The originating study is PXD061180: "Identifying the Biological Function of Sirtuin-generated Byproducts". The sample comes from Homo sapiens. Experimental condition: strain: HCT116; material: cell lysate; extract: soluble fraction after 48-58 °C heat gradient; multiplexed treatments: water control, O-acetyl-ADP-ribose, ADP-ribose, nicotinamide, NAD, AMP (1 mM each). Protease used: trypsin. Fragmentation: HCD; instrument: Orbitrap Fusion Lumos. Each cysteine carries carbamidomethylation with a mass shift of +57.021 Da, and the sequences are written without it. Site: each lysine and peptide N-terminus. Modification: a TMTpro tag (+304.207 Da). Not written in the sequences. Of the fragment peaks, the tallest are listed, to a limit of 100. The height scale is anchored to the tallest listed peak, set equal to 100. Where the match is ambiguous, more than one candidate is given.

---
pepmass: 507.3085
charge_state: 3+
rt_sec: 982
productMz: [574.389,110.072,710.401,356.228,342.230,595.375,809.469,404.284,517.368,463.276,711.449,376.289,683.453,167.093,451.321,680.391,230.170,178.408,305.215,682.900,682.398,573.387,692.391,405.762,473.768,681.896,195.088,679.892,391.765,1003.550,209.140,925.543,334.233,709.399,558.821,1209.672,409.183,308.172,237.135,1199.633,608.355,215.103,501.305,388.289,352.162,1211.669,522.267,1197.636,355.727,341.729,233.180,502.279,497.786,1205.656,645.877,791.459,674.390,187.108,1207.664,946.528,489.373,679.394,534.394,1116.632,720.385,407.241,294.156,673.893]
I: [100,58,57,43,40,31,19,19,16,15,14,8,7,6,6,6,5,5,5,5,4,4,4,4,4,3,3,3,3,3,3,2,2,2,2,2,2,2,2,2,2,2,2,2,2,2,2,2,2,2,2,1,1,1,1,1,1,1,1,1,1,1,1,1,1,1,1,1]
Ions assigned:
b3+	574.389
b1+	404.284
b2+	517.368
a1+	376.289
y1+	451.321
tag ion	305.215
y6++	473.768
y7+	1003.550
y8++	558.821
prec-H2O+++	501.305
y7++	502.279
y6+	946.528
a2+	489.373
y8+	1116.632
Interpretation: VLGYGAFGK
Probability: 80%
Close rivals: none found
Neutral mass: 1518.904 Da